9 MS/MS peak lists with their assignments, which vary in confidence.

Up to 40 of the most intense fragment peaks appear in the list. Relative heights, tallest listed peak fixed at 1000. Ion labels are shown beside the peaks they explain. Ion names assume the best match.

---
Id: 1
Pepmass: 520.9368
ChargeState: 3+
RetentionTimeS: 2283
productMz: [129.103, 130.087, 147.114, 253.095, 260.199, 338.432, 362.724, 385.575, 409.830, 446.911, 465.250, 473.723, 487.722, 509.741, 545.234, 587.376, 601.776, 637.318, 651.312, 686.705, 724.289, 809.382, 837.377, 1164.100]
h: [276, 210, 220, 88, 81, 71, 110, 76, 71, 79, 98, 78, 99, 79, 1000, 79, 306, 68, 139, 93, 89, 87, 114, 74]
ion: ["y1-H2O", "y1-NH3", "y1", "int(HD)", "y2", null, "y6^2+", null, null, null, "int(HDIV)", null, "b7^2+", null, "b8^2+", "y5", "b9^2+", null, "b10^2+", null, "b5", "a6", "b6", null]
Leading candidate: [Carbamyl]-NRYC[Carbamidomethyl]SLHDIVIK
Probability correct: 85%
Error: +0.5 ppm; Intensity explained: 81%; From protein: Proteasome activator complex subunit 3 isoform X1 (LOC113498463, A0A7E5W0X8); Protein positions: 223-234; Precursor neutral mass: 1559.789 Da

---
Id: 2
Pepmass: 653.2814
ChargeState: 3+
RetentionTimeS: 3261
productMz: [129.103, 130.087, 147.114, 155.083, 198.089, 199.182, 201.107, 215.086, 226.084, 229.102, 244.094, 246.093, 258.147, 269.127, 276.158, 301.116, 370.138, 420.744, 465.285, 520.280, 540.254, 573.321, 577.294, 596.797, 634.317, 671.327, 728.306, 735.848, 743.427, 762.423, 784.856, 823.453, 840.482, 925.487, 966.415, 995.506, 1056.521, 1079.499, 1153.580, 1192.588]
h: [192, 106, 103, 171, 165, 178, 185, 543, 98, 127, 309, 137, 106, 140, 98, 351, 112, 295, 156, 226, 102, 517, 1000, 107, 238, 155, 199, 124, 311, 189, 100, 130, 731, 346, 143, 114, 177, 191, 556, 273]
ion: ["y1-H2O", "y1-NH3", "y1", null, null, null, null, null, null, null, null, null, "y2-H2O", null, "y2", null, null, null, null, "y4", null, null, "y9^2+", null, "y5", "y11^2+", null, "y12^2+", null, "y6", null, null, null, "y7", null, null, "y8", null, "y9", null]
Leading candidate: C[Carbamidomethyl]VMN[Ammonia-loss]EGMPMYKNPFEK
Probability correct: 70%
Precursor neutral mass: 1956.822 Da

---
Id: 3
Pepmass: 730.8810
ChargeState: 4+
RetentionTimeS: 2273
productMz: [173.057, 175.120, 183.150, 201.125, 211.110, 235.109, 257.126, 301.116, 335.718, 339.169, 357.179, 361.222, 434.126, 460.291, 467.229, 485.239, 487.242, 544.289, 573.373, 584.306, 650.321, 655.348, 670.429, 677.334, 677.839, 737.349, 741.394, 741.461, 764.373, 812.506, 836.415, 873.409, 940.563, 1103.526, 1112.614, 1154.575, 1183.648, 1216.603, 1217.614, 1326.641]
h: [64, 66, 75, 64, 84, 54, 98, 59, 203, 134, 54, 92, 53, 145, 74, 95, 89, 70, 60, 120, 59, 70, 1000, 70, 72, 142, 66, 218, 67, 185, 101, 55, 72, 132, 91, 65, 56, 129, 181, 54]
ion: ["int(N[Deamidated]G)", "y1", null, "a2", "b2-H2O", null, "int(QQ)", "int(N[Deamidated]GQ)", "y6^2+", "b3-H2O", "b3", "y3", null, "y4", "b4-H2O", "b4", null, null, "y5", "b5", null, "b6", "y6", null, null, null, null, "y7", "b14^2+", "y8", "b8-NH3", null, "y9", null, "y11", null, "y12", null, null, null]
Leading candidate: EVQQVAPTNTSKDEPIAN[Deamidated]GQAAPIVVSR
Probability correct: 90%
Error: +0.4 ppm; Intensity explained: 71%; From protein: Venom dipeptidyl peptidase 4 (LOC113501552, A0A7E5WD01); Protein positions: 469-496; Precursor neutral mass: 2919.495 Da

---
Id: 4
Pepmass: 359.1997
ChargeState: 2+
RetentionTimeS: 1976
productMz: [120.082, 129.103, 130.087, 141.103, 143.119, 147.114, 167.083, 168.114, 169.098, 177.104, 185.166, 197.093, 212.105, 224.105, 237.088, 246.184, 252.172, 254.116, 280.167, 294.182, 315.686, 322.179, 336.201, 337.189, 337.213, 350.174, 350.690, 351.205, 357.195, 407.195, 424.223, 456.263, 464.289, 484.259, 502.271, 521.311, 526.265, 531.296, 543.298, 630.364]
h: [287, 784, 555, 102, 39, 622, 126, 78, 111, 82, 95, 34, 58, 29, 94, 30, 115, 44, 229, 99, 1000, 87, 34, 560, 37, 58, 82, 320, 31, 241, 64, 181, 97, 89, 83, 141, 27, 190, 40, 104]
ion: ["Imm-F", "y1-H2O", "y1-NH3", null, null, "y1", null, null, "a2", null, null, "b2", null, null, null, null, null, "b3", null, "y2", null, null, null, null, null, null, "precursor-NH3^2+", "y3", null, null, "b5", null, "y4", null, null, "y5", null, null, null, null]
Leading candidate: D[Dehydrated]VGLGFK
Probability correct: 90%
Error: -1.2 ppm; Intensity explained: 46%; From protein: Small ribosomal subunit protein uS17 (LOC113499276, A0A7E5W4F0); Protein positions: 37-43; Precursor neutral mass: 716.385 Da

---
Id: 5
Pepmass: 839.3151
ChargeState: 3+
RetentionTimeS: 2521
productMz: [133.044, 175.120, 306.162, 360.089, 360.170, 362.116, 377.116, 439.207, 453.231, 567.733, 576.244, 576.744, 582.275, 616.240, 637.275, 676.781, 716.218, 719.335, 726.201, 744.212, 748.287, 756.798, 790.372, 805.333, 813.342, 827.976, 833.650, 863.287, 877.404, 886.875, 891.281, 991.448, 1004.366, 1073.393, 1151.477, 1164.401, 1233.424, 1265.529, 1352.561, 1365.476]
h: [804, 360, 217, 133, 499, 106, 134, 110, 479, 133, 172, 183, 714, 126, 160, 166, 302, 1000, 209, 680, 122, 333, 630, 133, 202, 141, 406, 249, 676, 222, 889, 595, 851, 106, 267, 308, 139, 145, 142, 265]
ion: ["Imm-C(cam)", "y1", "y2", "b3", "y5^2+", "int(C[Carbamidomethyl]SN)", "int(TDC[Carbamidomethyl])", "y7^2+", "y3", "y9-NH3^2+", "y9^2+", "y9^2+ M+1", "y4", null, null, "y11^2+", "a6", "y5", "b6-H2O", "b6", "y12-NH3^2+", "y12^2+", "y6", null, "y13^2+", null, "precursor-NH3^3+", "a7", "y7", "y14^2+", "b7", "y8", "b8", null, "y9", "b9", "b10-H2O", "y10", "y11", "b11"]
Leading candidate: C[Pyro-carbamidomethyl]TDC[Carbamidomethyl]SHFLC[Carbamidomethyl]SNC[Carbamidomethyl]NSAHEFMR
Probability correct: 70%
Precursor neutral mass: 2514.923 Da

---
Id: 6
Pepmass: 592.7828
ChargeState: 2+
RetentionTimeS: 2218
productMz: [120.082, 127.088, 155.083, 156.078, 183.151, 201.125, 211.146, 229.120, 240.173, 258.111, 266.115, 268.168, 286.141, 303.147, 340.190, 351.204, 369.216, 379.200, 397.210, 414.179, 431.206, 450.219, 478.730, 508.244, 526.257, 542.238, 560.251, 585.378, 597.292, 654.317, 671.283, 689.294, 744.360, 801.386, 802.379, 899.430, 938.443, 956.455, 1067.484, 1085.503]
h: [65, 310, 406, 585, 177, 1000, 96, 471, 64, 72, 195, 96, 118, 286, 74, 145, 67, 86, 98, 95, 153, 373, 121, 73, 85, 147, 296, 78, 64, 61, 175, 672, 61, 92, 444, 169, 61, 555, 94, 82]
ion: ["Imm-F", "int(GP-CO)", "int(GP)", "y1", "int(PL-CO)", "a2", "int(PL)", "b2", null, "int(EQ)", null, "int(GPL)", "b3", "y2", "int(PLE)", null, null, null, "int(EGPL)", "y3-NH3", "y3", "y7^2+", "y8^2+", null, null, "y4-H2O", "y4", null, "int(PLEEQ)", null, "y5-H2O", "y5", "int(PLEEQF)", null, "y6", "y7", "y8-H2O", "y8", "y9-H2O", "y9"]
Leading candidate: VEGPLEEQFH
Probability correct: 99%
Error: +0.1 ppm; Intensity explained: 89%; Precursor neutral mass: 1183.551 Da

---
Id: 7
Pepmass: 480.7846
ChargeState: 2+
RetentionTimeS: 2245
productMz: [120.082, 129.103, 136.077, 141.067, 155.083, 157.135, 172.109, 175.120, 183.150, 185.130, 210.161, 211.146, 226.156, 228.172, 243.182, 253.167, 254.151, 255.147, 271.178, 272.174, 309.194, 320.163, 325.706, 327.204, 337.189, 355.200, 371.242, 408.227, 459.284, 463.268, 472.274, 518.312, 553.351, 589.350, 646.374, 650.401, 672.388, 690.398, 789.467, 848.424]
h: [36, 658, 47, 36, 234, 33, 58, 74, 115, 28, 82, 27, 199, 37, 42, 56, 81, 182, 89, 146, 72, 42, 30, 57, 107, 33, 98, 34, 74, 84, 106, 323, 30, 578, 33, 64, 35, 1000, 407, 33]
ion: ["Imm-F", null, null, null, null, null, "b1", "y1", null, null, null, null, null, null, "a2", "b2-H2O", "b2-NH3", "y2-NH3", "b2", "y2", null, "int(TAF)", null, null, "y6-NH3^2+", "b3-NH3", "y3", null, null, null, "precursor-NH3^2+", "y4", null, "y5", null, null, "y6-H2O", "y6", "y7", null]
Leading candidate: [Carbamyl]-KVTAFVPR
Probability correct: 90%
Error: -0.6 ppm; Intensity explained: 63%; From protein: Small ribosomal subunit protein uS12 (LOC113494599, A0A7E5VKI7); Protein positions: 80-87; Precursor neutral mass: 959.555 Da

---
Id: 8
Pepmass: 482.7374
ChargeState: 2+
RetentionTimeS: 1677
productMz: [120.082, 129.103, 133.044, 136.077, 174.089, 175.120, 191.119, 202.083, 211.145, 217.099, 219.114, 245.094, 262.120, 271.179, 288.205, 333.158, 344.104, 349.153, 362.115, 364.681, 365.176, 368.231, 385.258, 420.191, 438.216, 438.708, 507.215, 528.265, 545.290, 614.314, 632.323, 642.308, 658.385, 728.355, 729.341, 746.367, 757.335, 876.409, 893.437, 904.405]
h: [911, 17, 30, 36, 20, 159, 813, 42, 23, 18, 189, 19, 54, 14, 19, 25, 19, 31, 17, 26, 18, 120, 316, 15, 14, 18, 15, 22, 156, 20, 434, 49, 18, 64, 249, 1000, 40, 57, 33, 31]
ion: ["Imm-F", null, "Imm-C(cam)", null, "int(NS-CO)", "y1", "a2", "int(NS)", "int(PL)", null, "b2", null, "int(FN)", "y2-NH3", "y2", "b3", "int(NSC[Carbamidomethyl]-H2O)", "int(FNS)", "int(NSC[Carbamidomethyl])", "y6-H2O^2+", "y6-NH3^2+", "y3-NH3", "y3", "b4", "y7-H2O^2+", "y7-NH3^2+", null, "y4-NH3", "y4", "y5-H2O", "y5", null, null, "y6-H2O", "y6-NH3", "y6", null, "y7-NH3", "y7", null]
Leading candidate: AFNSC[Carbamidomethyl]PLR
Probability correct: 99%
Error: +0.6 ppm; Intensity explained: 95%; From protein: Large ribosomal subunit protein eL6 (LOC113503104, A0A7E5WJ27); Protein positions: 157-164; Precursor neutral mass: 963.460 Da

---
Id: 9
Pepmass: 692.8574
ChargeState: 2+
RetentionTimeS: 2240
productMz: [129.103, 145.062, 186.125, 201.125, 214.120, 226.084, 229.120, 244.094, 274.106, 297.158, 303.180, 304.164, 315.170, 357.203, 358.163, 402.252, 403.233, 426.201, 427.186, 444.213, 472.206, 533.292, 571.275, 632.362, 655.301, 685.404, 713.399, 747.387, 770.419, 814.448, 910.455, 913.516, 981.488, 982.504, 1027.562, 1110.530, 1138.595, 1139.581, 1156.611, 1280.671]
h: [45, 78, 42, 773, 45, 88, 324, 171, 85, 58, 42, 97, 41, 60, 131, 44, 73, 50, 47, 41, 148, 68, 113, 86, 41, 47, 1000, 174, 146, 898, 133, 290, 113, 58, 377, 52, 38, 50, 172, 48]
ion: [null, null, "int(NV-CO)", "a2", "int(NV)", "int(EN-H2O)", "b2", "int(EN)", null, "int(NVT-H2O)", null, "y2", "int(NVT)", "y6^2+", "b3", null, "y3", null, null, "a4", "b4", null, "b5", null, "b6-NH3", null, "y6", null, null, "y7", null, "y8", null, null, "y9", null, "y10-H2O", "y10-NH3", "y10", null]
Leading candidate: DIENVTPNVVRE
Probability correct: 99%
Error: +0.6 ppm; Intensity explained: 79%; From protein: Kinesin-like protein KIF20B isoform X1 (LOC113499871, A0A7E5W7P1); Protein positions: 922-933; Precursor neutral mass: 1383.700 Da

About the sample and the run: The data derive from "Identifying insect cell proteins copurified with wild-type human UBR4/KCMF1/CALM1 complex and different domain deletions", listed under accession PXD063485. The specimen is from Trichoplusia ni. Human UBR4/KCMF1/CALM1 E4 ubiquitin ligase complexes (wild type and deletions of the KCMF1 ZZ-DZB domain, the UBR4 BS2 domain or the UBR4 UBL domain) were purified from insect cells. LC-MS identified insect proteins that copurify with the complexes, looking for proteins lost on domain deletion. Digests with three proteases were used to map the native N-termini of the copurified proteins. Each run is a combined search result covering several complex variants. Sample details: strain: High Five cells; material: purified recombinant human UBR4/KCMF1/CALM1 complex with copurified insect proteins; extract: HisTrap affinity and size-exclusion purification. Cleaved with trypsin. Instrument used: Orbitrap Exploris 480. Fragmentation used: HCD.